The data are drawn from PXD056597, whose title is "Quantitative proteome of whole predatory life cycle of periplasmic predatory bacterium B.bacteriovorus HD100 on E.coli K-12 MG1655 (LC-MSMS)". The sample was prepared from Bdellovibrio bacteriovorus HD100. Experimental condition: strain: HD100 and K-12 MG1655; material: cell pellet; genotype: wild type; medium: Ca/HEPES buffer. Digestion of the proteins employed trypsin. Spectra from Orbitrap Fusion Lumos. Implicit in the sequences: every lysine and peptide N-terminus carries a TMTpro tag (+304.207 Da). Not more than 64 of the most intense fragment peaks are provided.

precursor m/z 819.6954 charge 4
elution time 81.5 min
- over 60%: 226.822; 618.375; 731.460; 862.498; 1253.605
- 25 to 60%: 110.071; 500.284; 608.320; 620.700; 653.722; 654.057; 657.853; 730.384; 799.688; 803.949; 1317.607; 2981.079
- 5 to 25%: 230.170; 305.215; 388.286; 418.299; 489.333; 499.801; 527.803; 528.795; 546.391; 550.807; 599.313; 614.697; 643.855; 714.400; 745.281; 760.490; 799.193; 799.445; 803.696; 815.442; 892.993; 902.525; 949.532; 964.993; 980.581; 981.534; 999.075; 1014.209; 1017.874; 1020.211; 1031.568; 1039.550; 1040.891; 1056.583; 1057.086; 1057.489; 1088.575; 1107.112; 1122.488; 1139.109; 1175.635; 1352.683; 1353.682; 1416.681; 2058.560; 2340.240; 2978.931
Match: IAEIMHTDVLKVPVEM(+15.99)DQEQIGR [very strong, 99%]
PTMs: oxidation on M16 | Calculated mass: 3274.7551 Da | Mass error: -0.8 ppm | Bonds covered: 13 of 22 | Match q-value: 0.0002 | From protein: Magnesium transporter MgtE (mgtE, Q6MK67) | Residues: 184-206 | Protein's organism: Bdellovibrio bacteriovorus | Stretches of unproven order: P13-D17, Q18-R23
Fragment matches:
ion	m/z
y6	730.384
y11	1317.607
y12 +V	1416.681
y14^2+ +LK	981.534
y16^2+ +DV	1088.575
y17^2+ +T	1139.109
b1 +I	418.299
b2 +A	489.333
b3 +E	618.375
b4 +I	731.460
b5 +M	862.498
b6^2+ +H	500.284
b7^2+ +T	550.807
b8^2+ +D	608.320
b9^2+ +V	657.853
b10^2+ +L	714.400
b11^3+ +K	620.700
b12^3+ +V	653.722
y9-64	1057.489
y11-64	1253.605
y12-64	1352.683
y14-64^2+	949.532
y16-64^2+	1056.583
y17-64^2+	1107.112
b8-18^2+	599.313
precursor-64^4+	803.696
precursor-17^4+	815.442
internal LK	546.391
internal DVLK	760.490
Imm-H	110.071
whole tag	305.215
b12^3+ 13C	654.057
precursor-64^4+ 13C	803.949
y16-64^2+ 13C	1057.086
y12-64 13C	1353.682